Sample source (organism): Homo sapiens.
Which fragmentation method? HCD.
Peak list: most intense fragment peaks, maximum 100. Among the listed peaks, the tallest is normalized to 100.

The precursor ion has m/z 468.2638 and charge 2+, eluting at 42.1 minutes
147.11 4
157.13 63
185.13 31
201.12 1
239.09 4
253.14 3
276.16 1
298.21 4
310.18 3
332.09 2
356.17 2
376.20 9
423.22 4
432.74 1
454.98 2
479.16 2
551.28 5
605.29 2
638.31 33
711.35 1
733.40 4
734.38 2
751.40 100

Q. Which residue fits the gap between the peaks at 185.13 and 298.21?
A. The difference is 113.08, which corresponds to leucine or isoleucine (L/I), residue mass 113.08.

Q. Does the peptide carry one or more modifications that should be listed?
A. No, none to report.

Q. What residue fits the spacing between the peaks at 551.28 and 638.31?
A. The residue mass of serine (S) is 87.03, which matches the gap of 87.03.

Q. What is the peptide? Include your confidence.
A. {"AILSQFEK": "confident"}

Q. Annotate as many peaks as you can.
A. 751.40 [y(6)]; 157.13 [a(2)]; 638.31 [y(5)]; 185.13 [b(2)]; 376.20 [y(6)²⁺]; 551.28 [y(4)]; 733.40 [y(6)-H2O]; 147.11 [y(1)]; 298.21 [b(3)]; 276.16 [y(2)]; 201.12 [internal-LS]; 432.74 [y(7)²⁺]

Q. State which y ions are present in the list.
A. y1, y2, y4, y5, y6 and y7.

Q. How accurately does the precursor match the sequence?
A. A theoretical m/z of 468.2635 puts the error at +0.7 ppm.

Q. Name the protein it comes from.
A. Protein LZIC (LZIC, Q8WZA0), residues 159 to 166.